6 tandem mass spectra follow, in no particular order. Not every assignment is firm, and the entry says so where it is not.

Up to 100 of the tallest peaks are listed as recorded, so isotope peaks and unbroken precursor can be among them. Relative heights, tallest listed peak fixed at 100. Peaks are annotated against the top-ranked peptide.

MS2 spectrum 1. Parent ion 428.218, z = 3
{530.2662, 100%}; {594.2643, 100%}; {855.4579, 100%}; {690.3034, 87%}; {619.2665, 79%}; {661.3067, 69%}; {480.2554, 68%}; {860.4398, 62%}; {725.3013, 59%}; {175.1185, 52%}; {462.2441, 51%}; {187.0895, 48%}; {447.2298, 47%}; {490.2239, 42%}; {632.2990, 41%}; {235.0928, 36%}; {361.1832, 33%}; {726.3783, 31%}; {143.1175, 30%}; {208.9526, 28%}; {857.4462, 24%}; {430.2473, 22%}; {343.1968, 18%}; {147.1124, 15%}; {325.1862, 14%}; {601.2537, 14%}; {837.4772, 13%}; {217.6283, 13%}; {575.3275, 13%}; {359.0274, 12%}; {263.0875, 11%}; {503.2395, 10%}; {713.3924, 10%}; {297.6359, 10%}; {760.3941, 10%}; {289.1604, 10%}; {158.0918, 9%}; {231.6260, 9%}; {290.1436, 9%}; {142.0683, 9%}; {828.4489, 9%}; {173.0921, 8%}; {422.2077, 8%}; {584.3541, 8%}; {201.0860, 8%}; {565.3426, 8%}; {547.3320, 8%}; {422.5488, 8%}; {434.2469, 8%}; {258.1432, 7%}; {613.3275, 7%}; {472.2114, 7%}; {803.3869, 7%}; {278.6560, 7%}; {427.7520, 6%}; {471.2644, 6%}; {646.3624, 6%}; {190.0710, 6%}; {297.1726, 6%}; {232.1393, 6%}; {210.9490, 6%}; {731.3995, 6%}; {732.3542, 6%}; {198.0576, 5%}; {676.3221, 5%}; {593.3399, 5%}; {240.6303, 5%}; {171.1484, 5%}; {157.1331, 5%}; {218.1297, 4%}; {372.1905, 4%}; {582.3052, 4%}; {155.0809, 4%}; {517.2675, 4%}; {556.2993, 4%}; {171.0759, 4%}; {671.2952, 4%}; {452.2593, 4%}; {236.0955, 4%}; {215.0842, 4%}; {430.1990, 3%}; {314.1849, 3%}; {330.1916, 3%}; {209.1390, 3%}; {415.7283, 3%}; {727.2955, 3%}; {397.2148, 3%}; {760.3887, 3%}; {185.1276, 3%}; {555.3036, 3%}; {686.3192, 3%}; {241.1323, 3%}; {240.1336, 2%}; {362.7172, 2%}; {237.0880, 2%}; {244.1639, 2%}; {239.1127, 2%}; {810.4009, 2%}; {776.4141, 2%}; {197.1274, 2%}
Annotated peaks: 158.09 is y1-17; 173.09 is a2; 175.12 is y1; 201.09 is b2; 231.63 is b4-18(2+); 240.63 is b4(2+); 241.13 is b4(2+) 13C; 290.14 is y2; 297.17 is b5(2+); 325.19 is b3-18; 343.20 is b3; 361.18 is y3; 397.21 is b7(2+); 452.26 is a4; 462.24 is b4-18; 472.21 is y4-18; 480.26 is b4; 490.22 is y4; 565.34 is a5; 575.33 is b5-18; 593.34 is b5; 601.25 is y5-18; 619.27 is y5; 646.36 is b6-18; 690.30 is y6; 803.39 is y7
Sequence: EAK(+14.02)HIAEEADR
Estimated probability: 85%
Other possibilities: E(+14.02)AKHIAEEADR, probability 5%
The peaks do not settle the modification site.
Theoretical neutral mass: 1281.6313 Da | Cleavages seen: 9 of 10 | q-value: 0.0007 | Measured neutral mass: 1281.632 Da

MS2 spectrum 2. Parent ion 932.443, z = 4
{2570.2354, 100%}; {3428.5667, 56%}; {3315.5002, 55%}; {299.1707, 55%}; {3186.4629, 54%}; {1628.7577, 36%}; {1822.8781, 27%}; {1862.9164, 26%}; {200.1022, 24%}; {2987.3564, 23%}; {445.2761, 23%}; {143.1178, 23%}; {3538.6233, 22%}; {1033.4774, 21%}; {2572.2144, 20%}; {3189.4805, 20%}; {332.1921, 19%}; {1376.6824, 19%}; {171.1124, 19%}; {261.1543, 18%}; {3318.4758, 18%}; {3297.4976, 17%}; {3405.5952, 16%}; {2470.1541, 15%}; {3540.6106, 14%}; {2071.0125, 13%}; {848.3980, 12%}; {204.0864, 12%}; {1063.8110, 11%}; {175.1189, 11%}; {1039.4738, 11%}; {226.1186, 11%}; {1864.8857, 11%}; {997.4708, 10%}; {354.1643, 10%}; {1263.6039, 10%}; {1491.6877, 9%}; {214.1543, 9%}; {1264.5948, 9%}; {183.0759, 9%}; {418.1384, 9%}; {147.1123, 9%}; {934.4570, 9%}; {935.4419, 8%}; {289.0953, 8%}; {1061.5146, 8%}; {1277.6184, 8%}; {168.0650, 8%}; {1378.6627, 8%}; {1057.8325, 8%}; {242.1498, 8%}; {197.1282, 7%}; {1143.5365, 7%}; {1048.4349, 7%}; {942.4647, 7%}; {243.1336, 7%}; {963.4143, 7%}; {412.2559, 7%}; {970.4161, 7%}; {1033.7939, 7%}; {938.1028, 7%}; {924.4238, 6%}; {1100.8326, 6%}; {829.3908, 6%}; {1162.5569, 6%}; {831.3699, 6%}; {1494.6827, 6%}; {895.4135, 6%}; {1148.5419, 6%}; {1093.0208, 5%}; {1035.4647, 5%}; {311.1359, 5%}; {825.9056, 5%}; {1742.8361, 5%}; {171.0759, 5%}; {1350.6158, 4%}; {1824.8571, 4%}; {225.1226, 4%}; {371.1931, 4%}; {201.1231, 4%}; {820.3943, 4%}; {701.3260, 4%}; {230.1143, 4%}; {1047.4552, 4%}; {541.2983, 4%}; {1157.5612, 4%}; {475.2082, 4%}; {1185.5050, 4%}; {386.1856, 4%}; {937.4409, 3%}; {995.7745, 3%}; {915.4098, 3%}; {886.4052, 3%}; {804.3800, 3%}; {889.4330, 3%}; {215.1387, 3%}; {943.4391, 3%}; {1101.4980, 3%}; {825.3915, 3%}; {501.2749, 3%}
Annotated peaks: 143.12 is a2; 147.11 is y1; 171.11 is b2; 197.13 is internal-IT-18; 200.10 is internal-AQ; 201.12 is internal-TV; 214.15 is internal-QL-28; 215.14 is internal-IT; 225.12 is internal-LE-18; 242.15 is internal-QL; 243.13 is internal-LE; 261.15 is y2; 289.10 is internal-QC(+57.02); 299.17 is b3; 332.19 is y3; 371.19 is internal-QLE; 386.19 is internal-PC(+57.02)K; 412.26 is b4; 418.14 is internal-C(+57.02)QE; 445.28 is y4; 541.30 is b5; 701.33 is internal-PC(+57.02)KDTV; 831.37 is y7-17; 848.40 is y7; 935.44 is y16(2+); 963.41 is y8; 1093.02 is y19(2+); 1143.54 is y29(3+); 1148.54 is y20-17(2+); 1162.56 is y10; 1263.60 is y11; 1376.68 is y12; 1491.69 is y13; 1628.76 is y14; 2570.24 is y22; 2987.36 is y25; 3186.46 is y27; 3297.50 is y28-18; 3315.50 is y28; 3428.57 is y29; 3538.62 is y30-18
Sequence: VAQLEAQC(+57.02)QEPC(+57.02)KDTVQIHDITGK(+14.02)DC(+57.02)QDIANK
Estimated probability: 85%
Theoretical neutral mass: 3725.7447 Da | Cleavages seen: 19 of 31 | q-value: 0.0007 | Protein: Fibrinogen gamma chain (FGG, P02679) | Measured neutral mass: 3725.743 Da

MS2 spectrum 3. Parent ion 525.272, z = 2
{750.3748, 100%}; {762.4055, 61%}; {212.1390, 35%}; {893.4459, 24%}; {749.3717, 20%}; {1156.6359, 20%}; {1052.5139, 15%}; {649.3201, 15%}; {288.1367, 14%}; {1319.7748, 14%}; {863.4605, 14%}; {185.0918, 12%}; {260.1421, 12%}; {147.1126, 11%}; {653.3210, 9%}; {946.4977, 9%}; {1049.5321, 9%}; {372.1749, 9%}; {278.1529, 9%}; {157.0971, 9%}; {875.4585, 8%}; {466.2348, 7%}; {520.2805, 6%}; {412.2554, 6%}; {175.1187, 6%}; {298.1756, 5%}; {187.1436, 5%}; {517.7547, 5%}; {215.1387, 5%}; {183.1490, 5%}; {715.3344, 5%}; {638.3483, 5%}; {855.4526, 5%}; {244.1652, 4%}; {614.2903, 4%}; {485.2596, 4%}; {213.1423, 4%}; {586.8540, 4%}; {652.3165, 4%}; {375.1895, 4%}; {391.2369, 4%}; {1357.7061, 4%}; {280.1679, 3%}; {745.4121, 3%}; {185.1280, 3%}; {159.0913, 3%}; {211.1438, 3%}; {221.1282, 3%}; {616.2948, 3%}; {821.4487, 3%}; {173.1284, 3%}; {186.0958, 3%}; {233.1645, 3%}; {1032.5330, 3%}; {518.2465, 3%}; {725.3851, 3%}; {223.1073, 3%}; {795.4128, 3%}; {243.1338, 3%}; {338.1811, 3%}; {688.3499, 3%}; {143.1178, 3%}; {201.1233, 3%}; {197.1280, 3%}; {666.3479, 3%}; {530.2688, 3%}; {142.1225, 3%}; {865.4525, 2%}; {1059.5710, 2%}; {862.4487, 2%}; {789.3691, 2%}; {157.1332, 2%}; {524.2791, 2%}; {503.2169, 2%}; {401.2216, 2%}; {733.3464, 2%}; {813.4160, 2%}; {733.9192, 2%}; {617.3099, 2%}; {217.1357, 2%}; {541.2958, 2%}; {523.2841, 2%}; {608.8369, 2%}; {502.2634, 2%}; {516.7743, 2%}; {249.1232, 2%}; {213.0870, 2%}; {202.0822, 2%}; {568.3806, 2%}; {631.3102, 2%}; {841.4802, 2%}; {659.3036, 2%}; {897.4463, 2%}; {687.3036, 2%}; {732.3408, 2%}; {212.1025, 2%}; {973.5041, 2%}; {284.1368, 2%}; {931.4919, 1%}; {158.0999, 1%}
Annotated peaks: 147.11 is y1; 260.14 is a2; 278.15 is y2; 288.14 is b2; 372.17 is internal-LEE; 391.24 is y3; 401.22 is b3; 485.26 is internal-LEEI; 502.26 is y4-18; 503.22 is internal-MLEE; 520.28 is y4; 530.27 is b4; 631.31 is y5-18; 649.32 is y5; 659.30 is b5; 762.41 is y6; 893.45 is y7; 1049.53 is prec
Sequence: K(+27.99)MLEEIMK
Estimated probability: 90%
Theoretical neutral mass: 1048.5297 Da | Cleavages seen: 7 of 7 | Protein: Fibrinogen gamma chain (FGG, P02679) | Measured neutral mass: 1048.529 Da

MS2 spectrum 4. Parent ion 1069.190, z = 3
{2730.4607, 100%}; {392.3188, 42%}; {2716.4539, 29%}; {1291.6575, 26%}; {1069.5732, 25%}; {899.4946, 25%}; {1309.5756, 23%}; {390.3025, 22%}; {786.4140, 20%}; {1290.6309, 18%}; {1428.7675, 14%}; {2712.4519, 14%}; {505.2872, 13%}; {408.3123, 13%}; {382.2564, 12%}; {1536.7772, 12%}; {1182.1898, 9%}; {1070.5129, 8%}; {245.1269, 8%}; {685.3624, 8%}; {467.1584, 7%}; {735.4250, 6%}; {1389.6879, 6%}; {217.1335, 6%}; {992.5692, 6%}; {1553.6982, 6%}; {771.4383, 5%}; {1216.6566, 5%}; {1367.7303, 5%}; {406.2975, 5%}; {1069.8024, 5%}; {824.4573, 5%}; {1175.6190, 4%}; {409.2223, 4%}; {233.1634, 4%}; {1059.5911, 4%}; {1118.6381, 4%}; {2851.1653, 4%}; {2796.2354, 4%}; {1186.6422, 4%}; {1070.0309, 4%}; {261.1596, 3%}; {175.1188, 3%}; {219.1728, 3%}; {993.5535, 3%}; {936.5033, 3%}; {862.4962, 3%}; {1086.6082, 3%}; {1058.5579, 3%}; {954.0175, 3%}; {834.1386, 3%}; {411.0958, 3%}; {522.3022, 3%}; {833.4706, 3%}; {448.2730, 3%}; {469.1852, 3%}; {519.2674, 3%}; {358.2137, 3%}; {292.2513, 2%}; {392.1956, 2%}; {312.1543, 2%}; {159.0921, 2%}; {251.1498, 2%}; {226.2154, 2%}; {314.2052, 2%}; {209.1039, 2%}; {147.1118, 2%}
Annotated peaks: 175.12 is y1; 233.16 is a2; 245.13 is y2-17; 261.16 is b2; 358.21 is internal-PFL; 392.20 is y3-17; 409.22 is y3; 522.30 is y4; 685.36 is y5; 786.41 is y6; 899.49 is y7; 1175.62 is y9; 1290.63 is y10; 1309.58 is b11; 1389.69 is y11; 1536.78 is y12; 1553.70 is b13
Sequence: FIDDTMRETAEPFLFVDEFLTYLFSR at M+3
Estimated probability: 99%
Theoretical neutral mass: 3201.5369 Da | Cleavages seen: 13 of 25 | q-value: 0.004 | Protein: 1-phosphatidylinositol 4,5-bisphosphate phosphodiesterase gamma-2 (PLCG2, P16885) | Measured neutral mass: 3204.548 Da (M+3 peak)

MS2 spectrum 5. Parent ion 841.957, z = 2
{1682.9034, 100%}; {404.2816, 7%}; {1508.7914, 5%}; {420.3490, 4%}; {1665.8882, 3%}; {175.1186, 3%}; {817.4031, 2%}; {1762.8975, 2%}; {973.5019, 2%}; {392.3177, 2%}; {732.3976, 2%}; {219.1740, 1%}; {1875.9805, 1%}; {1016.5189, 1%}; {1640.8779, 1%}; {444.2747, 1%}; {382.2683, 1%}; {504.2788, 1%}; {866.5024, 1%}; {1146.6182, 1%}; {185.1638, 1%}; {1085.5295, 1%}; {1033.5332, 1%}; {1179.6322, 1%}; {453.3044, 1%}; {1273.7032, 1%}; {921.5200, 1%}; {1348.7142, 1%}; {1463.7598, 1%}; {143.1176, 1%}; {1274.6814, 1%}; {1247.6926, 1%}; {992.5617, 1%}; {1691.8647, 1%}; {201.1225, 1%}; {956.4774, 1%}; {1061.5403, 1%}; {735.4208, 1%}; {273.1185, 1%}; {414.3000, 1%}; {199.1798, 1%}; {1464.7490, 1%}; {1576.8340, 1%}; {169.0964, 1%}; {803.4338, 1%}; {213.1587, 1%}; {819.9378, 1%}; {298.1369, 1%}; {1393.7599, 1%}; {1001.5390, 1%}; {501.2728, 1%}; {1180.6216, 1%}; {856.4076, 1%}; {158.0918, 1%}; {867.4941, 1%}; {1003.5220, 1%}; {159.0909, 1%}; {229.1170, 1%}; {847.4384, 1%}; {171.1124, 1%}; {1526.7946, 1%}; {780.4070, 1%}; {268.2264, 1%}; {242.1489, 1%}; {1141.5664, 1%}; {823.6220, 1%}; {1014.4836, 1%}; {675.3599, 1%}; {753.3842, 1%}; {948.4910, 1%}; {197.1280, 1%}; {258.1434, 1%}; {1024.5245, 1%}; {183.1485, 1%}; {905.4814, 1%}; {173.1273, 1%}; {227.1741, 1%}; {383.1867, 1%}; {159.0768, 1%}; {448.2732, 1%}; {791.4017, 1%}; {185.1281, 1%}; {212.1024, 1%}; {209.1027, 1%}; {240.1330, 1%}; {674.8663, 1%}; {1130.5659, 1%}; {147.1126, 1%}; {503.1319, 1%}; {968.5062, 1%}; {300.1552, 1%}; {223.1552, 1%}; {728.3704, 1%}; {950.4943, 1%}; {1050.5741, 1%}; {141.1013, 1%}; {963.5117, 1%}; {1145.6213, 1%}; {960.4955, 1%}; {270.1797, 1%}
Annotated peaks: 158.09 is y1-17; 175.12 is y1; 268.23 is b1; 273.12 is y2-17; 382.27 is b2; 453.30 is b3; 504.28 is y4; 817.40 is y7; 866.50 is b6; 956.48 is y8-17; 973.50 is y8; 1050.57 is b8; 1085.53 is y9-17; 1179.63 is b9; 1393.76 is b11; 1508.79 is b12; 1682.90 is prec
Sequence: (+210.20)-GNAQERPSETIDR
Estimated probability: 35%
Measured neutral mass: 1681.899 Da

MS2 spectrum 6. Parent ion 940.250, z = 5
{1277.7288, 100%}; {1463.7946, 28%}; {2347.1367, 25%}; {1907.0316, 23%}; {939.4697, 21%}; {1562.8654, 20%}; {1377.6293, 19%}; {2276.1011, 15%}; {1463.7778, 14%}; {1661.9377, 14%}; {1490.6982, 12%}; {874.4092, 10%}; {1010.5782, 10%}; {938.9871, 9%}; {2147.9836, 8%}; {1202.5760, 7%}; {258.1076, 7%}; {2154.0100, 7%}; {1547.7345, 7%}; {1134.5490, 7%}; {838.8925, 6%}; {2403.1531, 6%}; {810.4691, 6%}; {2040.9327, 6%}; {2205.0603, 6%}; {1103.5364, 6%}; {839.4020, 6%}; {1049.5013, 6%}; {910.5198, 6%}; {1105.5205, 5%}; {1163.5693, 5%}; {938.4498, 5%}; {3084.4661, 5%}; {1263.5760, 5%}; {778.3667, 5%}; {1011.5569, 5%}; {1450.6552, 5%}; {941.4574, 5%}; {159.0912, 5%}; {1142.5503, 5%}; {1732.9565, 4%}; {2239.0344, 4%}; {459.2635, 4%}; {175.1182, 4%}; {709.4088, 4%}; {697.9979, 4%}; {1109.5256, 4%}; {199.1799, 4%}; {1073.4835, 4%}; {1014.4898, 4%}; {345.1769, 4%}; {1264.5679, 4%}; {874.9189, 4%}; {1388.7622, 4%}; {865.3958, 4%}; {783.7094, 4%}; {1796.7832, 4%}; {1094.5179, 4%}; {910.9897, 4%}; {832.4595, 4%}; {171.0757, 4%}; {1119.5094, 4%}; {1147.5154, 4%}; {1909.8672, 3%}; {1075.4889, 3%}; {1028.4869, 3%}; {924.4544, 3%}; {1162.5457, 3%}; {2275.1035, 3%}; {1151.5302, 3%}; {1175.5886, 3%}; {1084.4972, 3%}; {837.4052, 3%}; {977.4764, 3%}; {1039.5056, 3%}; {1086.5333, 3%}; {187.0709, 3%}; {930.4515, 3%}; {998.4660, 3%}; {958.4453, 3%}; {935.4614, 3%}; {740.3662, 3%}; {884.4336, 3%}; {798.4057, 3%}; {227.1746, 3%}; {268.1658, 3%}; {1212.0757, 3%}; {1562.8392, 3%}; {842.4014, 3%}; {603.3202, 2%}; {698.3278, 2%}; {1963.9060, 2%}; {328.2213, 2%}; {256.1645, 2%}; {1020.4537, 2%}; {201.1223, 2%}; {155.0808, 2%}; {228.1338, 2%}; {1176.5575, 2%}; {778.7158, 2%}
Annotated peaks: 175.12 is y1; 603.32 is y5; 698.00 is b18(3+); 698.33 is b18(3+) 13C; 884.43 is y7; 1086.53 is b29(3+); 1094.52 is b19-17(2+); 1119.51 is y18(2+); 1796.78 is y14; 1909.87 is y15; 1963.91 is b17; 2205.06 is b19; 2276.10 is b20; 2347.14 is b21
Sequence: KHEAFESDLAAHQDRVEQIAAIAQELNELDYYDSH(+57.02)NVNTR
Estimated probability: 35%
Measured neutral mass: 4696.214 Da

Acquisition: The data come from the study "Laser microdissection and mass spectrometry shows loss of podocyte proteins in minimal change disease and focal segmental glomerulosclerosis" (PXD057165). The material is from Homo sapiens. Sample details: material: kidney glomeruli (laser-microdissected, FFPE biopsy); clinical group: membranous nephropathy. Protein digestion was performed with trypsin. The mass spectrometer used for acquisition was Q Exactive.